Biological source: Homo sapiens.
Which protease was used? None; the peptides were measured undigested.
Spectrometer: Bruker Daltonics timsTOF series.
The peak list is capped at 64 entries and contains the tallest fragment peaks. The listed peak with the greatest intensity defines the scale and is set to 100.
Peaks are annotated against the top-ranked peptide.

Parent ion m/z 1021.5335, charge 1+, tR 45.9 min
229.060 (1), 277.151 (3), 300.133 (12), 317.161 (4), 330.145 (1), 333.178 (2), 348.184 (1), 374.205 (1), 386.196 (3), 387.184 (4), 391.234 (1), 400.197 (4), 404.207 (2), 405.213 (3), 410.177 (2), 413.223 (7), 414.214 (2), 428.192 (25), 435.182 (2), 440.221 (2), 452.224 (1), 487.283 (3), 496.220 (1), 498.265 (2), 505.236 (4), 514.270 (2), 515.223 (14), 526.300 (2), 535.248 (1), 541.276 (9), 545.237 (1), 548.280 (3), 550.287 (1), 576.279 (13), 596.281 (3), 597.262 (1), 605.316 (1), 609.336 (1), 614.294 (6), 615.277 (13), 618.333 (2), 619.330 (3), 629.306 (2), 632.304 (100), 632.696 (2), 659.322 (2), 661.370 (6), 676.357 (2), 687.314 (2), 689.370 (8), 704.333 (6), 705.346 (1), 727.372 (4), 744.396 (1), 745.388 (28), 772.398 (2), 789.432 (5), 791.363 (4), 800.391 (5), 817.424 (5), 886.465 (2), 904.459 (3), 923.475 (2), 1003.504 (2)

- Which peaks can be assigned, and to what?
  333.178: y3+, 404.207: y4+, 535.248: y5+, 632.304: y6+, 745.388: y7+, 277.151: b2+, 487.283: b4+, 618.333: b5+, 689.370: b6+, 817.424: b7+, 904.459: b8+, 386.196: y4-H2O+, 387.184: y4-NH3+, 614.294: y6-H2O+, 615.277: y6-NH3+, 727.372: y7-H2O+, 800.391: b7-NH3+, 886.465: b8-H2O+, 661.370: a6+, 789.432: a7+, 1003.504: precursor-H2O+, 300.133: int PMA, 374.205: int YLP, 413.223: int LPMA, 428.192: int PMAQ, 515.223: int PMAQS

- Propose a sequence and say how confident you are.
  LYLPMAQSV, 0.99